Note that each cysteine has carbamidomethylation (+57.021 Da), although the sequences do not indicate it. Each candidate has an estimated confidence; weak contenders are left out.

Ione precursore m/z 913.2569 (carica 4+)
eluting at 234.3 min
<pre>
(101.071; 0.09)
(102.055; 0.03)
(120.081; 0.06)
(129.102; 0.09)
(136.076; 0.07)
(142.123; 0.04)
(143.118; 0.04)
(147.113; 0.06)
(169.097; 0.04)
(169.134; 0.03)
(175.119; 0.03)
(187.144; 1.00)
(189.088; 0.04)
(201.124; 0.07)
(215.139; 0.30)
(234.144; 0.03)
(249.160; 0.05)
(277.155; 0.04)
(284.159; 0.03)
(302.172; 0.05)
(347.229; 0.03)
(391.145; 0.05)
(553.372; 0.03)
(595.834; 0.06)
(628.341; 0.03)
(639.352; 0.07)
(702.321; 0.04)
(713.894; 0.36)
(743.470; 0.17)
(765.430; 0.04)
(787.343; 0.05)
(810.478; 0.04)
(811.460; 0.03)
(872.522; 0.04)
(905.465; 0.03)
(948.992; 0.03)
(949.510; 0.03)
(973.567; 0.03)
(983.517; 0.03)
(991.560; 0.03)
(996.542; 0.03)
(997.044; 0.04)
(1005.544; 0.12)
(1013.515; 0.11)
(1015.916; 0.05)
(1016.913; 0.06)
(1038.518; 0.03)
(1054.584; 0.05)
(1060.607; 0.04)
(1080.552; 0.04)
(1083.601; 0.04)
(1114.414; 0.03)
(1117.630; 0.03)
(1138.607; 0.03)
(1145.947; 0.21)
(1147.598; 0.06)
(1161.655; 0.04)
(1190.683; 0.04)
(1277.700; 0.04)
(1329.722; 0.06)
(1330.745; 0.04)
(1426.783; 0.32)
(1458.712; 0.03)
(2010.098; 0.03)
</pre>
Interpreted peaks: imm. Q = 101.07, imm. E = 102.06, y1-18 = 129.10, y1 = 147.11, int PA = 169.10, a2 = 187.14, int ST = 189.09, int IS = 201.12, b2 = 215.14, y2 = 234.14, b3-18 = 284.16, b3 = 302.17, y3 = 347.23, int STSD = 391.15, int PIKTL = 553.37, b7 = 702.32, y14(2+) = 713.89, y7 = 743.47, y8 = 872.52, y9 = 973.57, b19-17(2+) = 996.54, b19-17(2+) iso1 = 997.04, y10 = 1060.61, y11 = 1161.66, y13 = 1329.72, y14 = 1426.78
Rank 1: TISTSDPAEVLVKNSQPIKTLPPATSTEPSVILSK selected as M+1
Reliability: moderate
Also possible: TISTSDPAEVLVKNSQ[+0.9840]PIKTLPPATSTEPSVILSK, very low; TISTSDPAEVLVKN[+0.9840]SQPIKTLPPATSTEPSVILSK, very low
From protein: Protein LYRIC (MTDH, Q86UE4)
Species: Homo sapiens
Neutral mass: 3648.998 Da (M+1 peak)

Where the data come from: Sample from Homo sapiens. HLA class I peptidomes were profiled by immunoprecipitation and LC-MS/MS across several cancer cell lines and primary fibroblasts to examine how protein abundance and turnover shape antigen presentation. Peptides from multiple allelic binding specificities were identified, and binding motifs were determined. Conditions of this sample: strain: HCC1937; material: cells; extract: HLA class I bound peptides (immunoprecipitation); method: Q Exactive. For these spectra the fragmentation method was HCD.